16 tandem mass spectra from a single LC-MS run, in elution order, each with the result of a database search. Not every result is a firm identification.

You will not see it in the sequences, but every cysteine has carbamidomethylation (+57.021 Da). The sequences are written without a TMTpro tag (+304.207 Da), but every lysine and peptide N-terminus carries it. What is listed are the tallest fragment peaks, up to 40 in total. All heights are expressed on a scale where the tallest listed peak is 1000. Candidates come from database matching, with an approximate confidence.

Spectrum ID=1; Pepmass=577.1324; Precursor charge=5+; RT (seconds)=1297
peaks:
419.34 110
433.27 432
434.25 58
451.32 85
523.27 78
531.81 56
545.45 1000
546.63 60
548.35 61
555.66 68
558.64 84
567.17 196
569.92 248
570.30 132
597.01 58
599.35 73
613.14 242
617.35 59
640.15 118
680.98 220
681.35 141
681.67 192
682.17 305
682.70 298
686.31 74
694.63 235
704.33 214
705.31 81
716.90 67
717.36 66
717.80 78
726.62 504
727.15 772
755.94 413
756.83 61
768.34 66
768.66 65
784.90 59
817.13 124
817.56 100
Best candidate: unknown

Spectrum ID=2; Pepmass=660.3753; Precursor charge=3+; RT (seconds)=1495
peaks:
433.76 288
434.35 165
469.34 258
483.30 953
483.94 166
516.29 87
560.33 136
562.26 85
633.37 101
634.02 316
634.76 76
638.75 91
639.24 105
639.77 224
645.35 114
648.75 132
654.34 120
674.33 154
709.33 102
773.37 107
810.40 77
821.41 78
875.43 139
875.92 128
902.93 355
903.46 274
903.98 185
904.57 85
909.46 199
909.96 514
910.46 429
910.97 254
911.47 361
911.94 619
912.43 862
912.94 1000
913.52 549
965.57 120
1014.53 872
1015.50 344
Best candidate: EKVPGGLQGSQDR
Confidence in the match: fair
Marked peaks:
ion	m/z
b2 2+	433.76
b1	434.35
b3 2+	483.30
y12 3+	516.29
b5 2+	560.33
y5	562.26
b7 2+	645.35
b8 2+	709.33
y12 2+	773.37
b12 2+	902.93
b3	965.57
y10	1014.53
y10 isotope	1015.50

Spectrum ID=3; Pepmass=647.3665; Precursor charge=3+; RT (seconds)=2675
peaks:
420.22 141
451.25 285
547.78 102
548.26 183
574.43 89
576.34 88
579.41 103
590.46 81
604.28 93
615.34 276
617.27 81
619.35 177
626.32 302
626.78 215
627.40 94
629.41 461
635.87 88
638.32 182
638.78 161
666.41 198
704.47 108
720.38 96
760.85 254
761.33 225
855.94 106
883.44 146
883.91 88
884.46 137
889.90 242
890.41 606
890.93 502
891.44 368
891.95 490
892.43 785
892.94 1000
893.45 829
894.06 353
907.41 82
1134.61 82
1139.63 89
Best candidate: no reliable match

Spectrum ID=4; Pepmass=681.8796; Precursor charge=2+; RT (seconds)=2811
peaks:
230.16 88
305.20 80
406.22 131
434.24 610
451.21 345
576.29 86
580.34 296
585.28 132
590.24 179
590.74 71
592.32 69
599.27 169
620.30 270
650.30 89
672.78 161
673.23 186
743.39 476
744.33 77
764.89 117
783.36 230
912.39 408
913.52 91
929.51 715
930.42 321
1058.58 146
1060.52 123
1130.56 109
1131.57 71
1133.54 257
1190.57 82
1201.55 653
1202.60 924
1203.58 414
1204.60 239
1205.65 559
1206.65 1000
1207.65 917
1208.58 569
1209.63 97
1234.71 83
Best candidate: unknown

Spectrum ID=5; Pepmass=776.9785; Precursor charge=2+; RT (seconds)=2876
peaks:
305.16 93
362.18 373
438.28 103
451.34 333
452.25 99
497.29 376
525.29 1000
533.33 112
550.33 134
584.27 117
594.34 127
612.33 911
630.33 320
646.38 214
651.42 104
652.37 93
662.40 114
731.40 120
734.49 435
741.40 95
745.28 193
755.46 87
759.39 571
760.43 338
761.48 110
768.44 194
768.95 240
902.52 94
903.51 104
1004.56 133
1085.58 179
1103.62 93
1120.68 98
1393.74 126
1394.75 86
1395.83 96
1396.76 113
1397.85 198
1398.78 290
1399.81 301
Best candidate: EVQQLTVK
Confidence in the match: tentative
Marked peaks:
ion	m/z
y1	451.34
y1 isotope	452.25
b2	533.33
y2	550.33
y3	651.42
b5	902.52
b7-NH3	1085.58

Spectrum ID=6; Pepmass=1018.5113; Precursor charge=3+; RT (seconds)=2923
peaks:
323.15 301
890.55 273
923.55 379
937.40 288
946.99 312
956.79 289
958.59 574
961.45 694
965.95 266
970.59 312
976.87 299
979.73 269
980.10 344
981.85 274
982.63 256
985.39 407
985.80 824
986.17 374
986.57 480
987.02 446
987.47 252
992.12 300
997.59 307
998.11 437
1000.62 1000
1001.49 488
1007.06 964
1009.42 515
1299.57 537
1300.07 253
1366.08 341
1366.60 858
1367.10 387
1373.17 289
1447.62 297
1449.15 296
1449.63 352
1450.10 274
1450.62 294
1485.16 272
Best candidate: none found

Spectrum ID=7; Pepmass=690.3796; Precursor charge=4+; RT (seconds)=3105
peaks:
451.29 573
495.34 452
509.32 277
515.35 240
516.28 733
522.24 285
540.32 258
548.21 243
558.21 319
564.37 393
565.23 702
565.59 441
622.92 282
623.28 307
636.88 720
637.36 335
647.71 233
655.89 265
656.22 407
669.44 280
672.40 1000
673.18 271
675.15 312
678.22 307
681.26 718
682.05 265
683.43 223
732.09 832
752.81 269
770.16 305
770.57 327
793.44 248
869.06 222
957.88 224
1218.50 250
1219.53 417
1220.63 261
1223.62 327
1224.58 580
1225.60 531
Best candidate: unassigned

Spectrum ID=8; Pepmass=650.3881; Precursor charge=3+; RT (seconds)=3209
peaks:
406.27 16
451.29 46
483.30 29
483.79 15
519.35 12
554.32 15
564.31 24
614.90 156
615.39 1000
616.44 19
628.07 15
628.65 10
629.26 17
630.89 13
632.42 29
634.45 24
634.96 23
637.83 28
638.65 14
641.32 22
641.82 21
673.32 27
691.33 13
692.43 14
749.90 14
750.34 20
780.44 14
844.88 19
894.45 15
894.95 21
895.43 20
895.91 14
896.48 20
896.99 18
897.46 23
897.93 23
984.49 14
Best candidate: not identified

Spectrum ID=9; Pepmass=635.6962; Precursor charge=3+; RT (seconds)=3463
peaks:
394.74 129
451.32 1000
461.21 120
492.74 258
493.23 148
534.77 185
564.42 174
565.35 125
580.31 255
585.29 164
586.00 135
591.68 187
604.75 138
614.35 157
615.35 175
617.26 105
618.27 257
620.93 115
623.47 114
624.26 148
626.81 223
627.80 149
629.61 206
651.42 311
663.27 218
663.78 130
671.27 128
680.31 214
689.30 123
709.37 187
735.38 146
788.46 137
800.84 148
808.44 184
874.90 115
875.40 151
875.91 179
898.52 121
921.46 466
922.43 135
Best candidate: EMDQLPVHSIK
Confidence in the match: good
Modifications: only the fixed ones | Cleavages seen: 7 of 10 | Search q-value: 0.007
Marked peaks:
ion	m/z
y4 2+	394.74
y1	451.32
b5 2+	461.21
y6 2+	492.74
y2	564.42
y3	651.42
b9 2+ or y9 2+	671.27
b3	680.31
y4	788.46
b4	808.44
b5	921.46
b5 isotope	922.43

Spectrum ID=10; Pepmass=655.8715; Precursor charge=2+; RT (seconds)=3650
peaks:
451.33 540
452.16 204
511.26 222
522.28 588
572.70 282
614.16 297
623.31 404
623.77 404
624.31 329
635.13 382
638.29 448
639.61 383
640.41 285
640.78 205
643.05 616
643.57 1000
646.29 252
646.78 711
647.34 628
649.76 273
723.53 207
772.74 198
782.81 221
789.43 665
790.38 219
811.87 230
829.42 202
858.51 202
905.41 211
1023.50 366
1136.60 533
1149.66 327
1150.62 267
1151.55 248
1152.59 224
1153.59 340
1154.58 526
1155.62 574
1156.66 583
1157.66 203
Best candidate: QNLESFIR
Confidence in the match: speculative
Marked peaks:
ion	m/z
y4	522.28
precursor-H2O 2+	646.78
b4	789.43
b4 isotope	790.38
b5-H2O	858.51
b6	1023.50
b7	1136.60

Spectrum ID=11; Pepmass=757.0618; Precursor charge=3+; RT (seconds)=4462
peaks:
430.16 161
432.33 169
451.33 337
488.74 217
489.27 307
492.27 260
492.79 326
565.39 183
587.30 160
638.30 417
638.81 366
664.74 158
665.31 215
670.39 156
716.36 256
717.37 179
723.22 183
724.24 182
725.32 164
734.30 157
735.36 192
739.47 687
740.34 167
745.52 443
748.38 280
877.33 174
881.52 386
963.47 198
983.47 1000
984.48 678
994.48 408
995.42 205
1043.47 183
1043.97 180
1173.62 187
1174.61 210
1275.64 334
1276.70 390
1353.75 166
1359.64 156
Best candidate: IQTSFYELPTDSHASLR
Confidence in the match: fair
Marked peaks:
ion	m/z
y9 2+	492.27
y5-H2O	565.39
y6	670.39
b4-H2O	716.36
b4	734.30
b5	881.52
y9	983.47
y9 isotope	984.48
b7	1173.62

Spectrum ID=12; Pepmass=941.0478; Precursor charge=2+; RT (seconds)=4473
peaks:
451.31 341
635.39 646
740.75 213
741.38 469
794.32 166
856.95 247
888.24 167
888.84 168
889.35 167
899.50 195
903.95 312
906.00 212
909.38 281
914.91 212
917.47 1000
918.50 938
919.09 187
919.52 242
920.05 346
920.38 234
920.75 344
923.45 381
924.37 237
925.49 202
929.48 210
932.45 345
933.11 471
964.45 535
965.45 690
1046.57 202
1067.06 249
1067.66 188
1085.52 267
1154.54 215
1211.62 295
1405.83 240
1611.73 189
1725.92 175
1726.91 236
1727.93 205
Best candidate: LEAEERERIK
Confidence in the match: speculative
Marked peaks:
ion	m/z
y1	451.31
precursor-H2O 2+	932.45

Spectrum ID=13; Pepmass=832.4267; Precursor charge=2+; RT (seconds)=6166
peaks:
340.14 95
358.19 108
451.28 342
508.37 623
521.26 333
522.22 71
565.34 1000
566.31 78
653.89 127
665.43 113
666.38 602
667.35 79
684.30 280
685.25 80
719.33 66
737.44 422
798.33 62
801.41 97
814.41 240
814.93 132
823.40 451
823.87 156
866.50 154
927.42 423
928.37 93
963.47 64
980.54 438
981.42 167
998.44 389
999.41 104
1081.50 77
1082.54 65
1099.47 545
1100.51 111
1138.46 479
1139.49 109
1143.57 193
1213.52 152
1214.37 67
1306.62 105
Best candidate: none found

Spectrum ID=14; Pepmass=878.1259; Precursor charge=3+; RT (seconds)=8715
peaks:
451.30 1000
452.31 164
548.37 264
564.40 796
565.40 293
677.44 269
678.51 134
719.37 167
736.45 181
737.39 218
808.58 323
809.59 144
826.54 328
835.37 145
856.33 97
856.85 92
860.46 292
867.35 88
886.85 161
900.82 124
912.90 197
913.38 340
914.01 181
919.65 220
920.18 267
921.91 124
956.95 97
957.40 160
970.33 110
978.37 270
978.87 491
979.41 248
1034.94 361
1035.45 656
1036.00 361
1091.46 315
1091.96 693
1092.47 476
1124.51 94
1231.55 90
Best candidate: no reliable match

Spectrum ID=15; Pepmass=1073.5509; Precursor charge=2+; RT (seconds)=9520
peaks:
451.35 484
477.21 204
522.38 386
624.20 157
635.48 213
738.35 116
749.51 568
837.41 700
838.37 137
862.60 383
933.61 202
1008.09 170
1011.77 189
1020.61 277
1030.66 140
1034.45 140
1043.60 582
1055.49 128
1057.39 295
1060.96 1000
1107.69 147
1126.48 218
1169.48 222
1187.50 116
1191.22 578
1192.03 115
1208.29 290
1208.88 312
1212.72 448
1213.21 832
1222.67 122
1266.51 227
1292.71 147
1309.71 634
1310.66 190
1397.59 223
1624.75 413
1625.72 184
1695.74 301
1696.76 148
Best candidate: no confident match

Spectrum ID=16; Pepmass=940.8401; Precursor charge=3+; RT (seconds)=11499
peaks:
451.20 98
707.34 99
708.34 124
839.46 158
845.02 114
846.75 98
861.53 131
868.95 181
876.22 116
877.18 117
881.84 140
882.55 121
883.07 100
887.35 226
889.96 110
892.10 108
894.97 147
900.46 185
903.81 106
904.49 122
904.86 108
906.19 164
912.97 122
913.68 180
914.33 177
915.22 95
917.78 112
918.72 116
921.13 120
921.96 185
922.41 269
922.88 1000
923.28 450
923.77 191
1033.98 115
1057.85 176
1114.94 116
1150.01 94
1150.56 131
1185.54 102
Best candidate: no reliable match

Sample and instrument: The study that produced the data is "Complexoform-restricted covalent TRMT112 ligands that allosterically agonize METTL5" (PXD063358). Origin (species): Homo sapiens. The sample: strain: Ramos; material: cells; extract: streptavidin enrichment of probe-labelled proteins (protein-directed ABPP); method: TMT multiplex, MS3, Orbitrap; multiplexed conditions: DMSO or competitors FWG-1A, FWG-1B, FWG-2A, FWG-2B (50 µM, 3 h) followed by alkyne probes FWG-3A, FWG-3B, FWG-4A, FWG-4B (10 µM, 1 h); fraction: 07. The enzyme used for digestion was trypsin. Fragmentation: CID. Fragment masses are of low resolution, good to about 0.5 m/z.